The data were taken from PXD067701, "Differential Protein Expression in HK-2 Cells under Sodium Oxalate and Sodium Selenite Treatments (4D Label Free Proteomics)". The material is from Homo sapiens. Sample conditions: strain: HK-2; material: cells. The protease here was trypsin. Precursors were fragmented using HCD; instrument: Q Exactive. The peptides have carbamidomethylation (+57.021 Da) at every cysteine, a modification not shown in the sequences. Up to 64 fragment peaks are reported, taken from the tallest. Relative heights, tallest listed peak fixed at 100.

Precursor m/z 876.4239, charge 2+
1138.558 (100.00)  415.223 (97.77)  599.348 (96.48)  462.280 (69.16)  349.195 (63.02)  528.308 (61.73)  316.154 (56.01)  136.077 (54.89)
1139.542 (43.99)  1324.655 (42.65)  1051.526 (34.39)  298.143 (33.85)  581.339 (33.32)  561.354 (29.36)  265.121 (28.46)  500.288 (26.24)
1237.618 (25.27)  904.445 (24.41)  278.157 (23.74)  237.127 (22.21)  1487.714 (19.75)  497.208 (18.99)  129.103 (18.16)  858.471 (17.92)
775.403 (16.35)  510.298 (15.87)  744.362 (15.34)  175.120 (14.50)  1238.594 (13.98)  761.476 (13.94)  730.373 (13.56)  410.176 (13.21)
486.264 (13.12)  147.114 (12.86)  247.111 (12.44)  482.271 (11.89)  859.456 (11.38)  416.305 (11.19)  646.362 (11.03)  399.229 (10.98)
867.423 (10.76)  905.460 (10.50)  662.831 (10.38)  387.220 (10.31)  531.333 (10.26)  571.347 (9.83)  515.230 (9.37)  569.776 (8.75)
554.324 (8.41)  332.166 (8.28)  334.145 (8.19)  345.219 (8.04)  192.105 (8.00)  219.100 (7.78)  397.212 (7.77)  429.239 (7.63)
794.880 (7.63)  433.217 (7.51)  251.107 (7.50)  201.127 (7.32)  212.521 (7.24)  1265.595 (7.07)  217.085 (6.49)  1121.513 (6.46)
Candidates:
- YTYSVSFEEDDKIR (confidence 0.99)
Mods: none
Calculated mass: 1750.8050 Da
Bonds covered: 12 of 13
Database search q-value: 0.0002
Organism: Homo sapiens
Stretches of unproven order: K12-I13
Annotation: 175.120 is y1+, 416.305 is y3+, 531.333 is y4+, 646.362 is y5+, 775.403 is y6+, 904.445 is y7+, 1051.526 is y8+, 1138.558 is y9+, 569.776 is y9++, 1237.618 is y10+, 1324.655 is y11+, 662.831 is y11++, 1487.714 is y12+, 744.362 is y12++, 794.880 is y13++, 265.121 is b2+, 1121.513 is y9-NH3+, 247.111 is b2-H2O+, 410.176 is b3-H2O+, 497.208 is b4-H2O+, 237.127 is a2+, 867.423 is precursor-H2O++, 136.077 is imm. Y